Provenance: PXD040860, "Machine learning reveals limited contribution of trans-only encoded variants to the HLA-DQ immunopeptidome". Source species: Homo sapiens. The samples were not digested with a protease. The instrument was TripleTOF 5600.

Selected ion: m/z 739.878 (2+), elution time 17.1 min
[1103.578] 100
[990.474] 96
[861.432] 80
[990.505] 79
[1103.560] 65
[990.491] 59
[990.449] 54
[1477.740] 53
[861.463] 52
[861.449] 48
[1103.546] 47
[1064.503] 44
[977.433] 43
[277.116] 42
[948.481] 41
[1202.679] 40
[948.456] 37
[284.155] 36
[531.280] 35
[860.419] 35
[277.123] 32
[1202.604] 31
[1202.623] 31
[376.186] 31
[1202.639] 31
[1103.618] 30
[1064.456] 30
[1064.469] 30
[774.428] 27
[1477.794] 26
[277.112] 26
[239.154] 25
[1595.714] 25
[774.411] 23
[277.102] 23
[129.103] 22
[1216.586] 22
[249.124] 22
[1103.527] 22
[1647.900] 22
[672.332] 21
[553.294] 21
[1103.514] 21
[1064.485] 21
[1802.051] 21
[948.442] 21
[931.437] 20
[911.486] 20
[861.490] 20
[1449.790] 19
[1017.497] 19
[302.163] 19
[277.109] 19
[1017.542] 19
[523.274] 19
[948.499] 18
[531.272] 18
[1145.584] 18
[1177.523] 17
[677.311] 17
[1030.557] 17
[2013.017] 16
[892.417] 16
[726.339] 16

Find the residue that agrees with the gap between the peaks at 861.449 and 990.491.
Gap 129.042: glutamate (E), residue mass 129.043.

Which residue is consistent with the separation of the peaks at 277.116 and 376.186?
The separation is 99.070, consistent with valine (V) at residue mass 99.068.

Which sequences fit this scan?
1) FEVLESSRPGTTVG (0.99)

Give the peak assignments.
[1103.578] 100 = y11
[990.474] 96 = none
[861.432] 80 = none
[990.505] 79 = none
[1103.560] 65 = none
[990.491] 59 = y10
[990.449] 54 = none
[1477.740] 53 = none
[861.463] 52 = none
[861.449] 48 = y9
[1103.546] 47 = none
[1064.503] 44 = none
[977.433] 43 = none
[277.116] 42 = b2
[948.481] 41 = b8
[1202.679] 40 = none
[948.456] 37 = none
[284.155] 36 = none
[531.280] 35 = y6
[860.419] 35 = none
[277.123] 32 = none
[1202.604] 31 = none
[1202.623] 31 = none
[376.186] 31 = b3
[1202.639] 31 = y12
[1103.618] 30 = none
[1064.456] 30 = none
[1064.469] 30 = none
[774.428] 27 = none
[1477.794] 26 = none
[277.112] 26 = none
[239.154] 25 = none
[1595.714] 25 = none
[774.411] 23 = y8
[277.102] 23 = none
[129.103] 22 = none
[1216.586] 22 = none
[249.124] 22 = a2
[1103.527] 22 = none
[1647.900] 22 = none
[672.332] 21 = none
[553.294] 21 = none
[1103.514] 21 = none
[1064.485] 21 = none
[1802.051] 21 = none
[948.442] 21 = none
[931.437] 20 = b8-NH3
[911.486] 20 = none
[861.490] 20 = none
[1449.790] 19 = none
[1017.497] 19 = none
[302.163] 19 = none
[277.109] 19 = none
[1017.542] 19 = none
[523.274] 19 = b9 2+
[948.499] 18 = none
[531.272] 18 = none
[1145.584] 18 = none
[1177.523] 17 = none
[677.311] 17 = none
[1030.557] 17 = none
[2013.017] 16 = none
[892.417] 16 = none
[726.339] 16 = none

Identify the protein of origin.
Desmocollin-3 (DSC3, Q14574), residues 250 to 263.

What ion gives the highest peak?
The peak at m/z 1103.578 comes from y11, that is, the last 11 residues (LESSRPGTTVG), charge 1+.

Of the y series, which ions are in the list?
y6, y8, y9, y10, y11 and y12.

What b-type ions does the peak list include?
b2, b3, b8 and b9.